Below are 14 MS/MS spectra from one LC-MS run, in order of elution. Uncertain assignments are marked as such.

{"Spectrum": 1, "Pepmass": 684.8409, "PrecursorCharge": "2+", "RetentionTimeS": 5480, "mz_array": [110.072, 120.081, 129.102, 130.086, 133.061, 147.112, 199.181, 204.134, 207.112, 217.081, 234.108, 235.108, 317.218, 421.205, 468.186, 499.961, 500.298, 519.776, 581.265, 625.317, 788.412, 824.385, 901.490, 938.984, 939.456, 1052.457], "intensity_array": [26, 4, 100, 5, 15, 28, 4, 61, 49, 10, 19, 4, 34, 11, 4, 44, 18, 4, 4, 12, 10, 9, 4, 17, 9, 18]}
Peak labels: y1 +K at 147.112; y2 +G at 204.134; y3 +I at 317.218; y8 at 788.412; y9 +L at 901.490; y10(2+) +H at 519.776; b4 at 468.186; b5 +L at 581.265; b10 at 1052.457; y1-18 at 129.102; y1-17 at 130.086; imm(H) at 110.072
Match: NTDHLN[Deamidated]ADGIIGK (0.90)
Mods: deamidation on N6
Calculated monoisotopic mass: 1367.6681 Da
From protein: Outer membrane protein H1 (oprH, Q88NM2)
Residues: 49-61
Species: Pseudomonas putida

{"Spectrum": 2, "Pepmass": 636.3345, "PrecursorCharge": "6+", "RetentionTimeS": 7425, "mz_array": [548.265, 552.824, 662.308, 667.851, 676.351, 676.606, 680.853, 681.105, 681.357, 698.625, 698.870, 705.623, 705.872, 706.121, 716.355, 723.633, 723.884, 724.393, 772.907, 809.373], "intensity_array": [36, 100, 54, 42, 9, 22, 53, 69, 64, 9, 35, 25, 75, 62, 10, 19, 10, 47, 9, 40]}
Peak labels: y5 at 548.265; y6 +N at 662.308; y7 +F at 809.373; b14(2+) at 716.355; b15(2+) +I at 772.907
Match: RHTKPNPMAGVQGGIVEKEAPLHASNVAIFNGETNK as its M+1 isotope (0.55)

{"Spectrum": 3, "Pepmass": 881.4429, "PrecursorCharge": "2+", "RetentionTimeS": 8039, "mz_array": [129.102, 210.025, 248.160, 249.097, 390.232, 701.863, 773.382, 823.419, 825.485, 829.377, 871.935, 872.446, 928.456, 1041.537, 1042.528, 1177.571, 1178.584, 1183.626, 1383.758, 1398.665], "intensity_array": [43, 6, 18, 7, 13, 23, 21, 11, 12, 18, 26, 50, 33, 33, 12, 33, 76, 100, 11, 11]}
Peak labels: y6 at 829.377; y7 +V at 928.456; y8 +L at 1041.537; y9 +H at 1178.584; y11 +GY at 1398.665; y12(2+) +F at 773.382; b9-18 at 1042.528; parent-18(2+) at 871.935
Match: SKFGYHLVQTFYRD as its M+1 isotope (0.90)
Mods: none
Calculated monoisotopic mass: 1759.8682 Da
From protein: Peptidyl-prolyl cis-trans isomerase C (ppiC-I, Q88IC9)
Residues: 78-91
Species: Pseudomonas putida

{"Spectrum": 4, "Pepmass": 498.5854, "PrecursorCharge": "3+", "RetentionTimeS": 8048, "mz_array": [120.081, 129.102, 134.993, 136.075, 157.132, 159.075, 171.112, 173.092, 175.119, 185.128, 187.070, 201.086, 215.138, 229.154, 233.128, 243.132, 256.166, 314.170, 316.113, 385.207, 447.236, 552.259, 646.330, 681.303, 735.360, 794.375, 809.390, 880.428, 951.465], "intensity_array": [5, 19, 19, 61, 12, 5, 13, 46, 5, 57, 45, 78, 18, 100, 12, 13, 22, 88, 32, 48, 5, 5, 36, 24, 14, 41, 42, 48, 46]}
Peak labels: y3 +HYK at 447.236; y5 +AQ at 646.330; y6 +Y at 809.390; y7 +A at 880.428; y8 +A at 951.465; b2 +LG at 171.112; y1-18 at 129.102; LAA internal at 256.166; ELA internal at 314.170; GEE internal at 316.113; ELAA internal at 385.207; imm(Y) at 136.075
Match: LGEELAAYAQHYK as its M+1 isotope (0.99)
Mods: none
Calculated monoisotopic mass: 1491.7358 Da
From protein: DNA repair protein RecN (recN, Q88DU0)
Residues: 346-358
Species: Pseudomonas putida

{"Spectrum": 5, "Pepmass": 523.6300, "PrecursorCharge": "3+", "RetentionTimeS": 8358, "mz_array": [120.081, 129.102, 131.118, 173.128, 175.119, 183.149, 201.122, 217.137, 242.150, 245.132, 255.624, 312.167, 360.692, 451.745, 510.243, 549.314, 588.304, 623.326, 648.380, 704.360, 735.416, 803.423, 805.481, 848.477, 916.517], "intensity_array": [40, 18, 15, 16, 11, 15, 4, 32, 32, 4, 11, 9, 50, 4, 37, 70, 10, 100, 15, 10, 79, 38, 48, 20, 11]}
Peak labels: y1 +R at 175.119; y5 at 549.314; y6 +V at 648.380; y7 +S at 735.416; b4 at 510.243; b4(2+) at 255.624; b5 +L at 623.326; b5(2+) at 312.167; b6(2+) +P at 360.692; b8-18(2+) at 451.745; IS-28 internal at 173.128; IS internal at 201.122; imm(F) at 120.081
Match: RHTDLPISVGFGIR as its M+1 isotope (0.99)
Mods: none
Calculated monoisotopic mass: 1566.8631 Da
From protein: Tryptophan synthase alpha chain (trpA, Q88RP7)
Residues: 202-215
Species: Pseudomonas putida

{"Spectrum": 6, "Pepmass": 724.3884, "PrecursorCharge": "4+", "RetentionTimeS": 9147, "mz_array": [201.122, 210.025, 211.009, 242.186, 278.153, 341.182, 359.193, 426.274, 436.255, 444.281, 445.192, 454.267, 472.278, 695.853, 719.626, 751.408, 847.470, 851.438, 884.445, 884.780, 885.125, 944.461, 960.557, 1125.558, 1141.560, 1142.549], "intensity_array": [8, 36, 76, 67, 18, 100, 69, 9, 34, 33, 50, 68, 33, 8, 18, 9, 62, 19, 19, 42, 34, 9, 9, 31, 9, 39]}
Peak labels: y2 +MK at 278.153; y8 at 847.470; y9 +L at 960.557; y24(3+) at 884.445; b2 +LK at 242.186; b4 +TT at 444.281; b4-18 at 426.274; parent-17(4+) at 719.626; y24(3+)+i at 884.780
Match: LKTTTVYVTHDQIEAMTLGDKVAVMK as its M+2 isotope (0.35); LKTTTVYVTHDQ[Deamidated]IEAMTLGDKVAVMK as its M+1 isotope (0.25)

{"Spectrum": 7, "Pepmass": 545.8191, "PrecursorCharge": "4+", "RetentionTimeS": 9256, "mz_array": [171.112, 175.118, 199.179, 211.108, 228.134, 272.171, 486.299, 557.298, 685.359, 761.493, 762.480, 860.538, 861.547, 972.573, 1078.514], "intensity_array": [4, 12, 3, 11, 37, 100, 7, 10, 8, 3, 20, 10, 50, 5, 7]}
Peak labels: nothing assigned
Match: no reliable match

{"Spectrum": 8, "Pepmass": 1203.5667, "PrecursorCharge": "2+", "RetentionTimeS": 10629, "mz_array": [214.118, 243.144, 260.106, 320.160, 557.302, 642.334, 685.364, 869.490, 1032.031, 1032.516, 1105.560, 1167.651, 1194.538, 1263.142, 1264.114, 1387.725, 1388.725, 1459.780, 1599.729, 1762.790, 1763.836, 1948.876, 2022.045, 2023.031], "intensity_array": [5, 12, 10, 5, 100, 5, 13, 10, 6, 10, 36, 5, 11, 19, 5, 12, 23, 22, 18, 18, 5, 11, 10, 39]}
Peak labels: y5 at 557.302; y6 +Q at 685.364; y8 +AL at 869.490; y11 +NAL at 1167.651; y13 +GY at 1387.725; b3 +GYV at 320.160; y13+i at 1388.725
Match: GYVMTDDYAGYNALALQPGVER as its M+3 isotope (0.90)
Mods: none
Calculated monoisotopic mass: 2402.1213 Da

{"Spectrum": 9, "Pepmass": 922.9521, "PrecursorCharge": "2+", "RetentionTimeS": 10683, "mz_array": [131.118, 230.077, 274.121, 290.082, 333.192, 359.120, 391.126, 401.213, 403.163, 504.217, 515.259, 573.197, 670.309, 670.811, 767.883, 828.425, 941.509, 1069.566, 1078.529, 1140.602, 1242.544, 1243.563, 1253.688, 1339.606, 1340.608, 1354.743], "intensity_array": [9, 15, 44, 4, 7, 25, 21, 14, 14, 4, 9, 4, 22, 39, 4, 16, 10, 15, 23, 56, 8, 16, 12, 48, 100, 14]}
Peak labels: y3 +PER at 401.213; y4 +N at 515.259; y7 +EAL at 828.425; y8 +I at 941.509; y9 +Q at 1069.566; y10 +A at 1140.602; y11 +I at 1253.688; y12 +T at 1354.743; b2 +ND at 230.077; b3 +E at 359.120; b5-18 at 573.197
Match: NDEMTIAQIEALNPER as its M+1 isotope (0.99)
Mods: none
Calculated monoisotopic mass: 1842.8782 Da

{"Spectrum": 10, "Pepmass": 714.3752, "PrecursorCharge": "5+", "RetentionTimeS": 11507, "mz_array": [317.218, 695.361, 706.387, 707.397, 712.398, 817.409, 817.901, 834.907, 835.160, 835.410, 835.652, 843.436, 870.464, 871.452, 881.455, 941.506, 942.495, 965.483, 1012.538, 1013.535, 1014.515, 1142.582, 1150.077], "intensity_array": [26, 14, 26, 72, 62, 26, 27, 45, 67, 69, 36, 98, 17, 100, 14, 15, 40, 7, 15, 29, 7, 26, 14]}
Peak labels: nothing assigned
Match: no peptide assigned

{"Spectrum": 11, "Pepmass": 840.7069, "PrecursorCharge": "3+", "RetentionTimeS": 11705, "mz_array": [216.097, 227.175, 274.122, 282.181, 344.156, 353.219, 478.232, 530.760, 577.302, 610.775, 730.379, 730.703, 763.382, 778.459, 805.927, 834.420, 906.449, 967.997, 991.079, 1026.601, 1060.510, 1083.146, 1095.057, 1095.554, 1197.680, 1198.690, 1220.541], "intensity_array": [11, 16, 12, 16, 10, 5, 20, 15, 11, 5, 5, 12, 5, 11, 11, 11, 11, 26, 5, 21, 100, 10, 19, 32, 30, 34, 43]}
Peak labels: y4 at 478.232; y5 +V at 577.302; y6 +W at 763.382; y7 +A at 834.420; y9 +PE at 1060.510; y9(2+) at 530.760; y10 +C[Carbamidomethyl] at 1220.541; y10(2+) at 610.775; b2 +SQ at 216.097; b3 +Q at 344.156; IC[Carbamidomethyl] internal at 274.122
Match: SQQFASDNYSGIC[Carbamidomethyl]PEAWVAMEK as its M+2 isotope (0.90)
Mods: carbamidomethylation on C13
Calculated monoisotopic mass: 2517.0941 Da
From protein: L-threonine aldolase (ltaE, Q88R13)
Residues: 5-26
Species: Pseudomonas putida

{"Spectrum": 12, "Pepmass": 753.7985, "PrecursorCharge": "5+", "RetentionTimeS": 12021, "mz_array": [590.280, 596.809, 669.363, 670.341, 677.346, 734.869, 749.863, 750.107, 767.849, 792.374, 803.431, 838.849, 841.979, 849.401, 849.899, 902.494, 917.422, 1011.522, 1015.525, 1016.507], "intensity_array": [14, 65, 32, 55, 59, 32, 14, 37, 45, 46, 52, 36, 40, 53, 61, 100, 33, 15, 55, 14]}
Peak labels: y16(2+) at 841.979; b11(2+) at 596.809; b12(2+) +F at 670.341; b13(2+) +E at 734.869; b14(2+) +D at 792.374; b15(2+) +N at 849.401; b16(3+) +A at 590.280; b15(2+)+i at 849.899
Match: SRIQAEHGIEAFEDNAQAIDGADVIVLAVKPQVMK as its M+2 isotope (0.60)

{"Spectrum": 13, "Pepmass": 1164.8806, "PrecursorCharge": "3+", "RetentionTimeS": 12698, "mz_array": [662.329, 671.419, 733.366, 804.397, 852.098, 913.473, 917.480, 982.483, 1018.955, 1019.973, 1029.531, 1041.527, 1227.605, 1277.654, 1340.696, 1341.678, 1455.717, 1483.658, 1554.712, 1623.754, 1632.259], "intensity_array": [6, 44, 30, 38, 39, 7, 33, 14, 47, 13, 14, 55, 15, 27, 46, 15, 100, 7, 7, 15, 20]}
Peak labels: y5 at 662.329; y6 +A at 733.366; y7 +A at 804.397; y8 +L at 917.480; y12 at 1483.658; y13 +A at 1554.712; y18(2+) at 1018.955; b8 at 913.473; b9 +Q at 1041.527; b10 +W at 1227.605; b11 +I at 1340.696; b12 +D at 1455.717
Match: ETIRGDQIQWIDPGQAEAC[Carbamidomethyl]DQYLAAMDQLR as its M+1 isotope (0.90)
Mods: carbamidomethylation on C19
Calculated monoisotopic mass: 3490.6246 Da
From protein: Fe2OG dioxygenase domain-containing protein (PP_5159, Q88CM1)
Residues: 65-94
Species: Pseudomonas putida

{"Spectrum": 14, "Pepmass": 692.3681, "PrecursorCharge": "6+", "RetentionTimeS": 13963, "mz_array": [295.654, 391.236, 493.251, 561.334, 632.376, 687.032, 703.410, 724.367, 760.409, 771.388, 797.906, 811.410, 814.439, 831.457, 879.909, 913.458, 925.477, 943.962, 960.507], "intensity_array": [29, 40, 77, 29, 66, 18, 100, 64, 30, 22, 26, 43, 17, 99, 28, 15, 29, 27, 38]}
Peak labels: y3 +MLK at 391.236; y5 +AV at 561.334; y6 +A at 632.376; y7 +A at 703.410; y9 +EQ at 960.507; b6 at 493.251; b7(2+) +P at 295.654; b9 +LG at 760.409; b10 +A at 831.457; y8-17 at 814.439
Match: VAHAGGPLGAYSEVH[Oxidation]TLPEANLVKLPDSISFEQAAAVMLK as its M+2 isotope (0.25); VAHAGGPLGAYSEVHTLPEANLVKLP[Oxidation]DSISFEQAAAVMLK as its M+2 isotope (0.15); VAHAGGPLGAYSEVHTLP[Oxidation]EANLVKLPDSISFEQAAAVMLK as its M+2 isotope (0.10)

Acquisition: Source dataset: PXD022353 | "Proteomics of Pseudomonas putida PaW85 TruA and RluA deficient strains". Biological source: Pseudomonas putida KT2440. The sample: strain: PaW85 (KT2440 isogenic); material: whole cells; genotype: wild type; medium: M9 glucose + casamino acids; time: mid-log phase. Enzyme used for proteolysis: trypsin. Spectrometer: LTQ Orbitrap XL.